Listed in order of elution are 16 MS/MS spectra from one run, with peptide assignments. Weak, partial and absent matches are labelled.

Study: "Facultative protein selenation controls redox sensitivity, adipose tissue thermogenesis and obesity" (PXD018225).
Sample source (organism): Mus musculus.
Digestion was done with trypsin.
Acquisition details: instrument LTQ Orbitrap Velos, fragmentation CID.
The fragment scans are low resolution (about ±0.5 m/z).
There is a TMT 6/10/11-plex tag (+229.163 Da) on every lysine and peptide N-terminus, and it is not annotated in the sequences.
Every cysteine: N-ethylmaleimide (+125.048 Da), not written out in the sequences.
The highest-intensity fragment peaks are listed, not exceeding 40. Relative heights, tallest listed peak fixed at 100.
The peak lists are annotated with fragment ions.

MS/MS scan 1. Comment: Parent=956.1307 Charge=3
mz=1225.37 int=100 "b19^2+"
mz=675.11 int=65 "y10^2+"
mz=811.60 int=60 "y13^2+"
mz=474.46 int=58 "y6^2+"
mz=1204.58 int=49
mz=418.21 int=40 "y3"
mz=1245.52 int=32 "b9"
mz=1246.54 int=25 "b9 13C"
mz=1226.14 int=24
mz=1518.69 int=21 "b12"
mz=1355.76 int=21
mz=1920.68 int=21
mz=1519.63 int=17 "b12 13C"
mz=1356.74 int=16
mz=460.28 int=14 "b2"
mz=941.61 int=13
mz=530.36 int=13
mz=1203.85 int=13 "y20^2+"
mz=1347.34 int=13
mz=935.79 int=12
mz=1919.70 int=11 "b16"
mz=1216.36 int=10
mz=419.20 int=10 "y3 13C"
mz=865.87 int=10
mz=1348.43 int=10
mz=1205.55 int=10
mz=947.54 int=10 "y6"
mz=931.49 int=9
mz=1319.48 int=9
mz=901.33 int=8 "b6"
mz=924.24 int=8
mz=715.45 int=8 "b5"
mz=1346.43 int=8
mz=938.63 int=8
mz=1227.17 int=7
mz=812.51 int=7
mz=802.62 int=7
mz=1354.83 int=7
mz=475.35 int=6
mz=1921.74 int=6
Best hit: TEPSAWTQDTGDTNAN[Deamidated]GKDWGR
Est. probability: 80%
Not ruled out: none in contention

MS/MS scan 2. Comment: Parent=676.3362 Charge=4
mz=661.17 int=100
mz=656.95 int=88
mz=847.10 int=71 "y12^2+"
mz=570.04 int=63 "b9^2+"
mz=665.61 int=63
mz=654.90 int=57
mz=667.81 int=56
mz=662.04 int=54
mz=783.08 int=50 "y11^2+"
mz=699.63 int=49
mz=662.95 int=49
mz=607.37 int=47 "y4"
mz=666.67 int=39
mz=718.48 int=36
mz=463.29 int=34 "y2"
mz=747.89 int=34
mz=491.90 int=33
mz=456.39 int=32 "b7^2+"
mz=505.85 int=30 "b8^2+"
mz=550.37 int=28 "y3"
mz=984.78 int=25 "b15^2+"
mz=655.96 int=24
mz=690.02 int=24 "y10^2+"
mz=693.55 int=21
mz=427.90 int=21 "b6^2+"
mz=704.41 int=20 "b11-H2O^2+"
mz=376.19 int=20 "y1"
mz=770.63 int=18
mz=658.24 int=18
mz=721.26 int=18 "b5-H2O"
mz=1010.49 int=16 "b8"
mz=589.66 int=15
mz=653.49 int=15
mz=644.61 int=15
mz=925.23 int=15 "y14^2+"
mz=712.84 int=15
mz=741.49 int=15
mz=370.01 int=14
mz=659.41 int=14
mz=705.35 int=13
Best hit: VAHSDDGVQWTVYEEQGSSK with a sodium ion in place of a proton (+21.982 Da) (unlocalised)
Est. probability: 90%
Not ruled out: none in contention
Protein match: Lactadherin (Mfge8, P21956); Taxon: Mus musculus

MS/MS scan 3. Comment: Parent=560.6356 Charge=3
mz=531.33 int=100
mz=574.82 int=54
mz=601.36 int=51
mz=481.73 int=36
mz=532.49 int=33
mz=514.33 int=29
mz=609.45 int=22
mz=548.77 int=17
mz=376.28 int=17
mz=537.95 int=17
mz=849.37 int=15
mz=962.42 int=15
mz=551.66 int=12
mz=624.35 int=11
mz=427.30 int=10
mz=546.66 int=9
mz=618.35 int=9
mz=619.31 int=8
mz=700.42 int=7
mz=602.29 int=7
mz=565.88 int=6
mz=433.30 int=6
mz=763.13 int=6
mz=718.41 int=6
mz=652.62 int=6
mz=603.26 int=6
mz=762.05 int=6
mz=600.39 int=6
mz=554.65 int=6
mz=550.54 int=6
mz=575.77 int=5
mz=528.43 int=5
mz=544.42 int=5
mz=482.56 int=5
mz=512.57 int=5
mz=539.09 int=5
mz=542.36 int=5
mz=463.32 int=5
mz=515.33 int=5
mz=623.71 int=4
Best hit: none found

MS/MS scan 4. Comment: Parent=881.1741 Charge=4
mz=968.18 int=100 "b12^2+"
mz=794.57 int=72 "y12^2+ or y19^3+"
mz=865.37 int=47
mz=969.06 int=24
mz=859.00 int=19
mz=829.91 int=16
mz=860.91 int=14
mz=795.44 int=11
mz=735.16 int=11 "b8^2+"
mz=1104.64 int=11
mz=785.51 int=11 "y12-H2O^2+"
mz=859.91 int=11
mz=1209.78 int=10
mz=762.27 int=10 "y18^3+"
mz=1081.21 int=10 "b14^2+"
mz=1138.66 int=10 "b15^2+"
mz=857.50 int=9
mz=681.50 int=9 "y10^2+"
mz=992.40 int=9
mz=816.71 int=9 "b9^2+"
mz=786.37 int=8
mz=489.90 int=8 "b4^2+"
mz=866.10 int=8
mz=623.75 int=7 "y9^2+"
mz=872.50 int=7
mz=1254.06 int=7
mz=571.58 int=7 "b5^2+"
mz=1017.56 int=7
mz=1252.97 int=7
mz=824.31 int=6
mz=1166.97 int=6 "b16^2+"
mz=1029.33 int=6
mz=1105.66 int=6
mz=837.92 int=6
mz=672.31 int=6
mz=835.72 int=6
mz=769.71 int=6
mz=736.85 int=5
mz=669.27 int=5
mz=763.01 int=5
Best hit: YKVEYPVMYSTDPEN[Deamidated]GHM[Oxidation]FNCIQR
Est. probability: 90%
Not ruled out: none in contention
Mods: deamidation on N15 and oxidation on M18; Chemical formula: C151[13C]8H235N35[15N]2O47S3; Bond coverage: 9 of 23; Protein match: Glutathione S-transferase 3, mitochondrial (Mgst3, Q9CPU4); Taxon: Mus musculus

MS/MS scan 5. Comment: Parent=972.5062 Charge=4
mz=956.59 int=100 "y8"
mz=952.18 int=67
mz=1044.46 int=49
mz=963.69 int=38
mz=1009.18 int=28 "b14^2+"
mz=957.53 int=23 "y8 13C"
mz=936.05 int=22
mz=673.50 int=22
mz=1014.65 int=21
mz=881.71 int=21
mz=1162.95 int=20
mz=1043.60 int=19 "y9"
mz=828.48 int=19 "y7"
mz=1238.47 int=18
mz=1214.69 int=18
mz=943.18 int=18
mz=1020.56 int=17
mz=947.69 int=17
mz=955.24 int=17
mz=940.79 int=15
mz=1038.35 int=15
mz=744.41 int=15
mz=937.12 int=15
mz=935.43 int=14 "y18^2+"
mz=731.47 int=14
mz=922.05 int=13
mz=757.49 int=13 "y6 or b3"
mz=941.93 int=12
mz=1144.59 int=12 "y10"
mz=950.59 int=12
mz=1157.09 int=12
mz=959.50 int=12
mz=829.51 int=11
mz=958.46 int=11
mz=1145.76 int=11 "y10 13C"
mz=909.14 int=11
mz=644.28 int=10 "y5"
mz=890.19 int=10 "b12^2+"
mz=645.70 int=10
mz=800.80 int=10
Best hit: KAVLASM[Oxidation]DNENMHTPDIGGQGTTSQAIQDIIR at M+1
Est. probability: 90%
Not ruled out: none in contention
Mods: oxidation on M7; Chemical formula: C157[13C]8H275N45[15N]2O56S2; Bond coverage: 7 of 31; Protein match: Isocitrate dehydrogenase [NAD] subunit gamma 1, mitochondrial (Idh3g, P70404); Taxon: Mus musculus

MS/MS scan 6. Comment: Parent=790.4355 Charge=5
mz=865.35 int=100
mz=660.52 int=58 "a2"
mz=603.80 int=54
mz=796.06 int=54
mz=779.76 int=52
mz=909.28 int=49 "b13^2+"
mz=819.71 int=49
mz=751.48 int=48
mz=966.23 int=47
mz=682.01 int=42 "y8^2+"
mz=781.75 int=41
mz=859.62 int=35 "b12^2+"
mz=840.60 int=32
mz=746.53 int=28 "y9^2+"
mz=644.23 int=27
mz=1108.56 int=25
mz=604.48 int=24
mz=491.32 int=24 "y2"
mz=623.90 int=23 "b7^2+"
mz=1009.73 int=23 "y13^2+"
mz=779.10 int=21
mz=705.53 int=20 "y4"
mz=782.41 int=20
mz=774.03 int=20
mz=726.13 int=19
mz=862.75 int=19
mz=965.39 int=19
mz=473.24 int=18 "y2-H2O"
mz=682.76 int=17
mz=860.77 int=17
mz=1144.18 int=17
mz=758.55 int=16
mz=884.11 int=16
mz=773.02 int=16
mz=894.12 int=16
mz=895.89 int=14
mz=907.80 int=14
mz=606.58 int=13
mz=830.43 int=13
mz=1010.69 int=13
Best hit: KTFPTVNPSTGEVICQVAEGNKEDVDK at M+1
Est. probability: 85%
Not ruled out: none in contention
Mods: only the fixed ones; Chemical formula: C162[13C]16H288N38[15N]4O55S; Bond coverage: 8 of 26; Protein match: Aldehyde dehydrogenase, mitochondrial (Aldh2, P47738); Taxon: Mus musculus

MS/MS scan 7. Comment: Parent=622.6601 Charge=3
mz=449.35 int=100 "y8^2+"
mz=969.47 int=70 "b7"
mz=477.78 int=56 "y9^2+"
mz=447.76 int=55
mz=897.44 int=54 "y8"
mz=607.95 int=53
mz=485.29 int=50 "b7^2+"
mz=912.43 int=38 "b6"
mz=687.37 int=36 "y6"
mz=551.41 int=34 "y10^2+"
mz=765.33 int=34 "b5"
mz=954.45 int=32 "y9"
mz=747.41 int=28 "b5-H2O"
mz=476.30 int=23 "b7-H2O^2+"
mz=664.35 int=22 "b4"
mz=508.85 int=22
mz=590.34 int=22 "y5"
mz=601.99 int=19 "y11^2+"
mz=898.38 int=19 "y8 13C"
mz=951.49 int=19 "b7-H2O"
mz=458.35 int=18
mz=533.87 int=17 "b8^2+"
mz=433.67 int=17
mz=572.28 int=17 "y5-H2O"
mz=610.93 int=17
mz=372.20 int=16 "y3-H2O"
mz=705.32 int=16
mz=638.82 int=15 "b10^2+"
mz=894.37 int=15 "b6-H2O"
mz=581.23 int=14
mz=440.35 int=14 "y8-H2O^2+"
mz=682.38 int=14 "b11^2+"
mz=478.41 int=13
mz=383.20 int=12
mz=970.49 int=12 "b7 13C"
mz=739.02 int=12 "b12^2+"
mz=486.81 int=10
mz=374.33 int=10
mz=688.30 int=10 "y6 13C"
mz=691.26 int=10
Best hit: DFTATFGPLD[Dehydrated]SLNTR
Est. probability: 75%
Not ruled out: DFTATFGPLDS[Dehydrated]LNTR (confidence 5%)
The doubt is over which residue is modified.

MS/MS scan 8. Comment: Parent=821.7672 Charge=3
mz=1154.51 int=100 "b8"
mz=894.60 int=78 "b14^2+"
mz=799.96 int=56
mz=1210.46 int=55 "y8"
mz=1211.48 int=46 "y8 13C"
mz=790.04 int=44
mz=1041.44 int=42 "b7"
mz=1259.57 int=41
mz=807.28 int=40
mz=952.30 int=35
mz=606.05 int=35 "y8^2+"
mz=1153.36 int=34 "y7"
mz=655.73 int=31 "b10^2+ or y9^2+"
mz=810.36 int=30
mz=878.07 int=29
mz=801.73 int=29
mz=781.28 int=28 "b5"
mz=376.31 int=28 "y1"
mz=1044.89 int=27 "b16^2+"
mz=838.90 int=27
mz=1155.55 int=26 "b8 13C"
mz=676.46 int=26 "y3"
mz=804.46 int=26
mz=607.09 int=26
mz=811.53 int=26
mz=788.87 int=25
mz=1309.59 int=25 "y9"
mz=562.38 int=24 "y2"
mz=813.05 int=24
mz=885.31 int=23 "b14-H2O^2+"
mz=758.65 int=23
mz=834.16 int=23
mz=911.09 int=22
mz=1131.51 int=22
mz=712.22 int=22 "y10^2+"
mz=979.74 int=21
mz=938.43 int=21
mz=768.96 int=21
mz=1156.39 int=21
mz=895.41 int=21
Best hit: SDTTFLFLVGQD[Dehydrated]DHNWK
Est. probability: 50%
Not ruled out: SDTTFLFLVGQDD[Dehydrated]HNWK (confidence 35%)
The doubt is over which residue is modified.

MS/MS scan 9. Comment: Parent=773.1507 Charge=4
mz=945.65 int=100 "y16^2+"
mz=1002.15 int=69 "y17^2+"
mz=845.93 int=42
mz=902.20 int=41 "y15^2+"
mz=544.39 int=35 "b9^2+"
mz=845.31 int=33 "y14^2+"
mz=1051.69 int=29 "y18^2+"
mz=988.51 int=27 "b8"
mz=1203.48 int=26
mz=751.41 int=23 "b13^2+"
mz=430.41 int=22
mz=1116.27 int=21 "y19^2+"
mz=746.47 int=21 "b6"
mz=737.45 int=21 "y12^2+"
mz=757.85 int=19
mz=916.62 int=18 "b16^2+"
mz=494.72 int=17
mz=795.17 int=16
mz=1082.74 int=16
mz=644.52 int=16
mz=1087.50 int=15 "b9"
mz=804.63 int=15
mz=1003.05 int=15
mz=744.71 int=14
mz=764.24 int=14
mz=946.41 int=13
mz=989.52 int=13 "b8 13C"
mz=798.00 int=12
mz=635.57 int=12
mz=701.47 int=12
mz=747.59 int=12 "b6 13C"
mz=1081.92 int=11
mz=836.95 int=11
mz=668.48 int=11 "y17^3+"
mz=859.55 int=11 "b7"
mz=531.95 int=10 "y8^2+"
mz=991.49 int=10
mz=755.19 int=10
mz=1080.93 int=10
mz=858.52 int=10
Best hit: GLTMGGLEVISITDNTPVPHN[Deamidated]GCRPR
Est. probability: 35%
Not ruled out: none in contention

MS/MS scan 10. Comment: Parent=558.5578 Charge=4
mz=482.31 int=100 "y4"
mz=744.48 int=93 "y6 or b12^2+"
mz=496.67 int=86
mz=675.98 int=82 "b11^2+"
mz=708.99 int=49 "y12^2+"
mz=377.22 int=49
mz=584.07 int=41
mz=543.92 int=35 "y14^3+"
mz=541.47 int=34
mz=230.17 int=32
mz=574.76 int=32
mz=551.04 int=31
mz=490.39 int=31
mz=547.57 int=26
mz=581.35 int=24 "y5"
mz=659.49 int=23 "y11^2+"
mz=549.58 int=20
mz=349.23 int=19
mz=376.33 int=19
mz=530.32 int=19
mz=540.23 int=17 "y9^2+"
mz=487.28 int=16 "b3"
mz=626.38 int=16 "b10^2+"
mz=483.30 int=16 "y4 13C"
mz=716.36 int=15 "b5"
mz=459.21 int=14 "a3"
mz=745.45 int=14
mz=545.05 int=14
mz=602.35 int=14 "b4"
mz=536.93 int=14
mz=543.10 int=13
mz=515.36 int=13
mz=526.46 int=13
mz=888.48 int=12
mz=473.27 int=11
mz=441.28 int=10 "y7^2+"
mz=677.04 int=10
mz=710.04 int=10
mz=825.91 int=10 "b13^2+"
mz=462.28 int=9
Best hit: GVTDNVVDTVVHYVPLPR, carrying a sodium ion in place of a proton (+21.982 Da) at an undetermined site
Est. probability: 90%
Not ruled out: none in contention
Protein match: Perilipin-1 (Plin1, Q8CGN5); Taxon: Mus musculus

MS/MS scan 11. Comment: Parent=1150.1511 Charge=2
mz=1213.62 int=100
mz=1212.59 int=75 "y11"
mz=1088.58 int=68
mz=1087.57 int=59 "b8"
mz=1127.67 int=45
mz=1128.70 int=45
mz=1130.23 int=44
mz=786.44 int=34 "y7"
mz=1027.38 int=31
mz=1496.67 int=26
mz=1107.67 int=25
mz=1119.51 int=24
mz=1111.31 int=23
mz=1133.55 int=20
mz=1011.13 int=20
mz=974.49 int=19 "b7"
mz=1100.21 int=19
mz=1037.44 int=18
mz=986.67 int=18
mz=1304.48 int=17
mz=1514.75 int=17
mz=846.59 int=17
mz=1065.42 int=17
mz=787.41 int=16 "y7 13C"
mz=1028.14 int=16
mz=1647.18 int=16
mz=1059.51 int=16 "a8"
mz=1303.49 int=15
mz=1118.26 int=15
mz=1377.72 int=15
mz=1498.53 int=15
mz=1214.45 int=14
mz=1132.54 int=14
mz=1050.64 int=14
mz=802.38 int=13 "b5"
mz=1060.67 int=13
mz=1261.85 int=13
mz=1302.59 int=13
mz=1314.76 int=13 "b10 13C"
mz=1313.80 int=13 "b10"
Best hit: IAQFLS[Formyl]GIPETVPLSTVNR
Est. probability: 40%
Not ruled out: none in contention

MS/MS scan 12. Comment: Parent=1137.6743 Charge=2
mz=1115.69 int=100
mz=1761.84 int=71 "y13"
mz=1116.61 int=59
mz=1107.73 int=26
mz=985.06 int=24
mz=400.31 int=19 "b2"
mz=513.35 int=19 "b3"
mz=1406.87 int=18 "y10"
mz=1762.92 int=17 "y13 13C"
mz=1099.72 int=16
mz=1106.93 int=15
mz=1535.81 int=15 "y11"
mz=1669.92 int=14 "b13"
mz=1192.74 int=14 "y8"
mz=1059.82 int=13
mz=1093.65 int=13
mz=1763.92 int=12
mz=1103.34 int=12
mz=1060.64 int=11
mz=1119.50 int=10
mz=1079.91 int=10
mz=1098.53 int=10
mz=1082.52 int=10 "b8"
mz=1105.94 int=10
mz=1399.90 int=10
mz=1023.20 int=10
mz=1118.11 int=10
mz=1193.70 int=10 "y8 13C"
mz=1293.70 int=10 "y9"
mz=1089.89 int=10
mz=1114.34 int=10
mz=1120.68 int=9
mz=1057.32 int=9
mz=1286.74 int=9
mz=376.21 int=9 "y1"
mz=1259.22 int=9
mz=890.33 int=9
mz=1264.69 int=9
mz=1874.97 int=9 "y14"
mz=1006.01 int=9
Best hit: GLLPEELTPLILETQK with a sodium ion in place of a proton (+21.982 Da) (unlocalised)
Est. probability: 90%
Not ruled out: none in contention
Protein match: Electron transfer flavoprotein subunit alpha, mitochondrial (Etfa, Q99LC5); Taxon: Mus musculus

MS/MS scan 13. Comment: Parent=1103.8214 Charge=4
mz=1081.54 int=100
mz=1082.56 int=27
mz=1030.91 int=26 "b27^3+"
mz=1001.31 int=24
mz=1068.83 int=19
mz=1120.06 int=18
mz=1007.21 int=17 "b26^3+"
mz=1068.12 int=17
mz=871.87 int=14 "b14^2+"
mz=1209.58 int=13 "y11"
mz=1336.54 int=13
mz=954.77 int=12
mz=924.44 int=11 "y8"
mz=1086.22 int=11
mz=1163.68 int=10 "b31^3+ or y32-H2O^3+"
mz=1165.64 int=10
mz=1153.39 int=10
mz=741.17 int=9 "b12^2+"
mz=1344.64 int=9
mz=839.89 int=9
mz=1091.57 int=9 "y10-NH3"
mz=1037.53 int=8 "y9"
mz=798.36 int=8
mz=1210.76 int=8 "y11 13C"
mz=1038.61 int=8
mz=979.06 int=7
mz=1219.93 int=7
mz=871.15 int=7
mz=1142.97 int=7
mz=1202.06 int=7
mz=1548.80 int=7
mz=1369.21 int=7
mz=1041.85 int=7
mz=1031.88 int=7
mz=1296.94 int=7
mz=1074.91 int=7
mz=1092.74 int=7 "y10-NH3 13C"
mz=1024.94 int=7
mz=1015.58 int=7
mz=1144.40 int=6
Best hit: AALPSHVVTM[Oxidation]LDNFPTNLHPMSQLSAAITALNSESNFAR at M+1
Est. probability: 50%
Not ruled out: none in contention

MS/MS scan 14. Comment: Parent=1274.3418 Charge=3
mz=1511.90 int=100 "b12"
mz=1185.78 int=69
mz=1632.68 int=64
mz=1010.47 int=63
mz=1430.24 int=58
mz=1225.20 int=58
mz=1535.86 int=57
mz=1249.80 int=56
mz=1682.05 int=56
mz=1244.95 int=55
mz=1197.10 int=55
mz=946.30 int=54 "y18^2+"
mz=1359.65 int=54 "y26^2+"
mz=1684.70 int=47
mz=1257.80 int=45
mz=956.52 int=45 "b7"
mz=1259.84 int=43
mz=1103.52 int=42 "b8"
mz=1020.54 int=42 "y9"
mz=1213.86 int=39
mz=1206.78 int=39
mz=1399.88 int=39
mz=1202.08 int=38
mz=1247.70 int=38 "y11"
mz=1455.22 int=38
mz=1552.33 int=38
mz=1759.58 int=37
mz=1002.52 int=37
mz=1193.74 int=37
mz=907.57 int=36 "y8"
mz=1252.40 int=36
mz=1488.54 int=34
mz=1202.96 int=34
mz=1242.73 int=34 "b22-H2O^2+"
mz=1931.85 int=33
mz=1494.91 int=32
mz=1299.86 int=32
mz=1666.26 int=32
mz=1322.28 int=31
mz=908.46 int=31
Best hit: QLSPTEAFPVLVGDMDNSGSLNAQVIHQLSPGLR at M+1
Est. probability: 60%
Not ruled out: none in contention

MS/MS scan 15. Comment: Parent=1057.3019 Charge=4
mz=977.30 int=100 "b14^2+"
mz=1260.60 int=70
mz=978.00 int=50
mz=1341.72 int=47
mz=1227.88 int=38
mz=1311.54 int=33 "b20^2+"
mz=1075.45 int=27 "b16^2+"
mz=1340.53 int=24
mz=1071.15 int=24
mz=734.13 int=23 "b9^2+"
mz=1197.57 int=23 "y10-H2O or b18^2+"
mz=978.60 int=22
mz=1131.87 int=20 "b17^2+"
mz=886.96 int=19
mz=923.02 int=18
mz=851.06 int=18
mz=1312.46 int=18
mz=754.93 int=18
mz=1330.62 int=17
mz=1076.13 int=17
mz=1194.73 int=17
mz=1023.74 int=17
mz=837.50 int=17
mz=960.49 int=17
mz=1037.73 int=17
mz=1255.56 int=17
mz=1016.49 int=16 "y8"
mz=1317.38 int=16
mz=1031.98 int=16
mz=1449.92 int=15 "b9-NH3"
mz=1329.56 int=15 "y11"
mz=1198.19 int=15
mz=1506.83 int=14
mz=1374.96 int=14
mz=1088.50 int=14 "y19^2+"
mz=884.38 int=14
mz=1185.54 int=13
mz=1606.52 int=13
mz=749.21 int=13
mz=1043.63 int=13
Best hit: DLKPTNILLGDEGQPVLMDLGSMNQACIQVEGSR at M+1
Est. probability: 50%
Not ruled out: DLKPTNILLGDEGQ[Deamidated]PVLMDLGSMNQACIQVEGSR (confidence 10%); DLKPTN[Deamidated]ILLGDEGQPVLMDLGSMNQACIQVEGSR (confidence 10%)

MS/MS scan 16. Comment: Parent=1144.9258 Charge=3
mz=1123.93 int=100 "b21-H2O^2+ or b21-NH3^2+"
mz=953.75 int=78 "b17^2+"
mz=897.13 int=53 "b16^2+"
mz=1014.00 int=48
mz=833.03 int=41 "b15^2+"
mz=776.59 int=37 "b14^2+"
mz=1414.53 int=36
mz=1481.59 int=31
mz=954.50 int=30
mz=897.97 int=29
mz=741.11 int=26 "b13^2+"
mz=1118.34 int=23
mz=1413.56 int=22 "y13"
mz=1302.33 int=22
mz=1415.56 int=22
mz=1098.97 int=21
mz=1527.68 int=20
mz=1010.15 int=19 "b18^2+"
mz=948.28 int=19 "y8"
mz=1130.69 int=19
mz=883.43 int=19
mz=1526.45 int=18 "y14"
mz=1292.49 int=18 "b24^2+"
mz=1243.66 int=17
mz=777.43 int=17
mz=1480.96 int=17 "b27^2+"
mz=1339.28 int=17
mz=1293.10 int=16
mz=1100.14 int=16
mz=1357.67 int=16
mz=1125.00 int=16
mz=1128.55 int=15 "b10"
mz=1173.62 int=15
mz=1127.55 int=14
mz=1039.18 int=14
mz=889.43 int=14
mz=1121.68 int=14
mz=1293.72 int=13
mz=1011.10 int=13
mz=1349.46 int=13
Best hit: LAASEAATAISHQAIQILGGMGYVTEM[Oxidation]PAER at M+1
Est. probability: 80%
Not ruled out: none in contention